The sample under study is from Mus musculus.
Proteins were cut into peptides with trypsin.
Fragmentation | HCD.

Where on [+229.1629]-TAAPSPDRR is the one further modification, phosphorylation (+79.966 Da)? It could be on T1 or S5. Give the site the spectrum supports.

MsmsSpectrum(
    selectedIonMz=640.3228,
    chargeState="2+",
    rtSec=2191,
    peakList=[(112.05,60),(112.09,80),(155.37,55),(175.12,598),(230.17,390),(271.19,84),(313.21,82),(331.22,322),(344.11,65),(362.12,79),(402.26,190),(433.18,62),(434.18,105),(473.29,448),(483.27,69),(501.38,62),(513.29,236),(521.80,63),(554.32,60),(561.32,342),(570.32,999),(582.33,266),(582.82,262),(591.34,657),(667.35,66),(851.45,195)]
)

Compatible with b2 at 402.26 and b3 at 473.29: S5. Not compatible: T1. The modification lies on S5, hence [+229.1629]-TAAPS[+79.9663]PDRR.

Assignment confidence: secure
What each peak is:
175.12 y1 +R
331.22 b1 +[+229.1629]-T
402.26 b2 +A
473.29 b3 +A
313.21 y2-18
851.45 b7-98
591.34 prec-98^2
112.09 imm(R-17)
230.17 intact tag